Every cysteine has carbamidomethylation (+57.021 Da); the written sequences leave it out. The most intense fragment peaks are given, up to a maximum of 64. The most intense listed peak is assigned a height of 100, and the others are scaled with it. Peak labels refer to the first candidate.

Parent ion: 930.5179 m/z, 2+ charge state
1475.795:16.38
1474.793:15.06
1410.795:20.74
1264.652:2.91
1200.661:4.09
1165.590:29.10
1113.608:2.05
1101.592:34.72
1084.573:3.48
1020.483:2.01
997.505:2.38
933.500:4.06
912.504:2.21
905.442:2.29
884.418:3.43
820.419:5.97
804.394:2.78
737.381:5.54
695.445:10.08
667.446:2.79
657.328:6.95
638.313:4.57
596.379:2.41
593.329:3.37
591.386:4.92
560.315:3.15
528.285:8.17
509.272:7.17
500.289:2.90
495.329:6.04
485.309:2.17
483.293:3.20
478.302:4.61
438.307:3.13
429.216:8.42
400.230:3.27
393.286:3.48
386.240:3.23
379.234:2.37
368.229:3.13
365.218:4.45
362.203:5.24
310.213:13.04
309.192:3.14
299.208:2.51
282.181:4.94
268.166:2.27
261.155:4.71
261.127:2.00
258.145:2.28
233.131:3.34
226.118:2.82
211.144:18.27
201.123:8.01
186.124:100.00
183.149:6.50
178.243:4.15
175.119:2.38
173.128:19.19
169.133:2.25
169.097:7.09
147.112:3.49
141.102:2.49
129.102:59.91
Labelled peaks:
mz,ion
147.112,y1 +K
261.155,y2 +N
362.203,y3 +T
509.272,y4 +F
638.313,y5 +E
737.381,y6 +V
884.418,y7 +M[Oxidation]
997.505,y8 +I
1165.590,y10 +PA
1264.652,y11 +V
1474.793,y13 +PL
201.123,b2 +SI
258.145,b3 +G
386.240,b4 +K
483.293,b5 +P
596.379,b6 +L
695.445,b7 +V
129.102,y1-18
820.419,y7-64
933.500,y8-64
1101.592,y10-64
1200.661,y11-64
1410.795,y13-64
368.229,b4-18
173.128,a2
667.446,a7
268.166,internal-VPA
282.181,internal-PAI
299.208,internal-IGK
310.213,internal-PLV
429.216,internal-PAIM[Oxidation]
438.307,internal-KPLV
478.302,internal-PLVPA
528.285,internal-PAIM[Oxidation]V
591.386,internal-PLVPAI
657.328,internal-PAIM[Oxidation]VE
1475.795,y13 isotope
What it could be: {"SIGKPLVPAIM[Oxidation]VEFTNK": "99%"}
Mods: oxidation on M11 | Elemental formula: C85H142N20O24S | Theoretical neutral mass: 1859.0227 Da | Precursor error: -0.8 ppm | Matched intensity: 63% | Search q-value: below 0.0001 | Precursor neutral mass: 1859.021 Da | Order taken from the database: S1-I2, P8-A9

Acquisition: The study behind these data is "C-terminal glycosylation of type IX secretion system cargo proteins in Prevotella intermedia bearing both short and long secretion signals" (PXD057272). The sample comes from Prevotella intermedia ATCC 25611 = DSM 20706. Conditions of this sample: strain: ATCC 25611; medium: brain-heart infusion and tryptic soy broth with hemin, vitamin K and cysteine; time: 24 h growth. Digestion protease: trypsin. Mass spectrometer: Orbitrap Fusion Lumos.